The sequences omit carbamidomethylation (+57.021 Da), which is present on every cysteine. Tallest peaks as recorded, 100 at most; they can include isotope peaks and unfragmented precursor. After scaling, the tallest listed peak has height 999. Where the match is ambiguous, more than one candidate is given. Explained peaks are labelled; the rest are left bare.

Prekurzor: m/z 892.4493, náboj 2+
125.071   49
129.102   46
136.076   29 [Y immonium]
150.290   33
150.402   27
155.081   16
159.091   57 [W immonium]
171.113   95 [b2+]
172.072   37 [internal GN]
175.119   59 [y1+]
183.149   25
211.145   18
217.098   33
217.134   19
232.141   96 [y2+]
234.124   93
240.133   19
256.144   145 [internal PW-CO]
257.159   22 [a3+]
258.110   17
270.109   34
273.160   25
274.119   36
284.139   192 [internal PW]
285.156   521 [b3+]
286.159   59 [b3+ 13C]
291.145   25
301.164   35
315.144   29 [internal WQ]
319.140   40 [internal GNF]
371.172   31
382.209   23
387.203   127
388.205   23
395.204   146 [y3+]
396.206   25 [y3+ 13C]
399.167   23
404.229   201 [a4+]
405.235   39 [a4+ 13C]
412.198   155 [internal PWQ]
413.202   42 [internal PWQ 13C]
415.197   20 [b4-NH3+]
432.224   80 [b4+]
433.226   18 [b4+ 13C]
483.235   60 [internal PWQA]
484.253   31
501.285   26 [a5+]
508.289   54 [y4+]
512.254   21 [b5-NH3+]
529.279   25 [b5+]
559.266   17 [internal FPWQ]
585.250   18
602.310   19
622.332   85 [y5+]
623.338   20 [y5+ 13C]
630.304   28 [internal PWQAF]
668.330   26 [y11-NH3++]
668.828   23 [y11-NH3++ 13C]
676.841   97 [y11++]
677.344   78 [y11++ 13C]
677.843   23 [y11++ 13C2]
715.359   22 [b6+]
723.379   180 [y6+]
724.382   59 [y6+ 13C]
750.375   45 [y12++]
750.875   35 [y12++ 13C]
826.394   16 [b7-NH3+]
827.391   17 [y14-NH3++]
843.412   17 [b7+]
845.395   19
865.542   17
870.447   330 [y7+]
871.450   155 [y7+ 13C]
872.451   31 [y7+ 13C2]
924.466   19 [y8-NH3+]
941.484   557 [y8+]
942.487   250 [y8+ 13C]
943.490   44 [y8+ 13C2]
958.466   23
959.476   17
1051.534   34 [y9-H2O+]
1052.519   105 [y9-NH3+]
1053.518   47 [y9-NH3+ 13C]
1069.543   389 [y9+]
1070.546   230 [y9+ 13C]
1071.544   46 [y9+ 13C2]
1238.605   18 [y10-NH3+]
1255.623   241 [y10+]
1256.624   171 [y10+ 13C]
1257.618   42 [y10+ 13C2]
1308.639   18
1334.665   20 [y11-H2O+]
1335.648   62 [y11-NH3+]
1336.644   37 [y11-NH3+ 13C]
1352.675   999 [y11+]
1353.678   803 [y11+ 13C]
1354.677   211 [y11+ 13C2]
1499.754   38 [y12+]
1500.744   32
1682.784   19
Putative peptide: LGNFPWQAFTNIYGR
How sure: almost certain, 99%
Modifications: none; Chemical formula: C85H118N22O21; Mass error: -0.1 ppm; Bond coverage: 13 of 14; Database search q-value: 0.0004; Measured neutral mass: 1782.884 Da

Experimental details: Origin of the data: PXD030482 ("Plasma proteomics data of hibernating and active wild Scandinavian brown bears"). The sample material stems from Ursus arctos arctos. Sample conditions: material: blood plasma (EDTA); extract: 50K MWCO filter permeate. The sample was digested using trypsin. MS2 spectra: HCD, acquired on Q Exactive HF.